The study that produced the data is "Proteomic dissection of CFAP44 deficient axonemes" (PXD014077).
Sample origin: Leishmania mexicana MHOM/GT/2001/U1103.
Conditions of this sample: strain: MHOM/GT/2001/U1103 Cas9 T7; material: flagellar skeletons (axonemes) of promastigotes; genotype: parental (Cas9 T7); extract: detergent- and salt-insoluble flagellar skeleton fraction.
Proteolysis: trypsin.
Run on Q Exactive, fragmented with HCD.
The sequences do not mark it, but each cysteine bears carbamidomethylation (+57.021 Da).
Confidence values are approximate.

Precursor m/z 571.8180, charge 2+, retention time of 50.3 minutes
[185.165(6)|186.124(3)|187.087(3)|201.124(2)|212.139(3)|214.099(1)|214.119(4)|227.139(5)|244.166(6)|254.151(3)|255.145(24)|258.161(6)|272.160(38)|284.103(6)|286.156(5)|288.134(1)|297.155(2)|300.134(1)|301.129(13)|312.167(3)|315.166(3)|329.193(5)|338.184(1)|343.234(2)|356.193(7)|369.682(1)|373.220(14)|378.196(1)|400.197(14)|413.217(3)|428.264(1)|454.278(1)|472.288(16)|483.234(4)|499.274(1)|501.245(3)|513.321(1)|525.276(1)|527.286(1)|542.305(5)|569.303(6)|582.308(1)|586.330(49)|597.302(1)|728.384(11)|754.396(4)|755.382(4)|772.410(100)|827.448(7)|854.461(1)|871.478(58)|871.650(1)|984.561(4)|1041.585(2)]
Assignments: {"373.220": "y3 +TPR", "472.288": "y4 +V", "586.330": "y5 +N", "772.410": "y6 +W", "984.561": "y8 +IV", "1041.585": "y9 +G", "272.160": "b3 +TGI", "255.145": "y2-NH3", "356.193": "y3-NH3", "454.278": "y4-H2O", "569.303": "y5-NH3", "754.396": "y6-H2O", "755.382": "y6-NH3", "378.196": "y6-NH3++", "254.151": "b3-H2O", "244.166": "a3", "186.124": "internal NV-CO", "201.124": "internal VT", "214.119": "internal NV", "258.161": "internal VW-CO", "286.156": "internal VW", "297.155": "internal NVT-H2O", "301.129": "internal WN", "315.166": "internal NVT", "400.197": "internal VWN", "501.245": "internal WNVT"}
Hits:
  TGIVWNVTPR | confident, 99%
Modifications: none; Formula: C52H83N15O14; Calculated mass: 1141.6244 Da; Matched intensity: 71%; Bonds covered: 7 of 9; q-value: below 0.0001; Protein: Putative 60S ribosomal protein L21 (LMXM_16_0460, E9AQK4); Residues: 61-70; Neutral mass: 1141.621 Da